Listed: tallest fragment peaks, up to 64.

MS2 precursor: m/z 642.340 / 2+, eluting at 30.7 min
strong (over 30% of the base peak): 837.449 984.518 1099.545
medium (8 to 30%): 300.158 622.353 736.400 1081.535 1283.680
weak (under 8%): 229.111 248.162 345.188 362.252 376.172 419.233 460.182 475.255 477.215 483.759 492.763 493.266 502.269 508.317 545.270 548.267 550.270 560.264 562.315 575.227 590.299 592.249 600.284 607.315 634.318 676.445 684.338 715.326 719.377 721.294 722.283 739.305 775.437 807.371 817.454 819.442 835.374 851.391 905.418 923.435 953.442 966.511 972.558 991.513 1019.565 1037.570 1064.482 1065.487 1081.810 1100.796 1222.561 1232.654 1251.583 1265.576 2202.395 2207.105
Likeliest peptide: AIDFTNNFITK
Confidence: 0.99
Close rivals: none
Monoisotopic mass: 1282.6558 Da | Bond coverage: 8 of 10 | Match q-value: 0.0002 | Organism: Phytophthora nicotianae | Order not fixed by the main ion series: A1-I2, T10-K11
Labelled peaks:
1099.55 → y9
837.45 → y7
984.52 → y8
736.40 → y6
1081.54 → y9-H2O
300.16 → b3
622.35 → y5
248.16 → y2
508.32 → y4
719.38 → y6-NH3
966.51 → y8-H2O
419.23 → y7++
819.44 → y7-H2O
923.44 → b8
483.76 → y8-H2O++
548.27 → b5
492.76 → y8++
905.42 → b8-H2O
550.27 → y9++

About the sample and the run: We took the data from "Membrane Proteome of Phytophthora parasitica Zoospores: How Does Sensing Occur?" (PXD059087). The material is from Phytophthora nicotianae. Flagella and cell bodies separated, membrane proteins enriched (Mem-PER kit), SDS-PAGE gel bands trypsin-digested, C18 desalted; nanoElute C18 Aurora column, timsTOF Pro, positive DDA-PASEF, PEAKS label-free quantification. Sample conditions: material: zoospore flagella membrane fraction; time: zoospore stage; medium: V8 liquid medium, then 2% water agar for 7 days, zoospores released in water; extract: membrane-enriched (Mem-PER), SDS-PAGE gel band in-gel tryptic digest. Proteolysis: trypsin. Acquired on timsTOF Pro.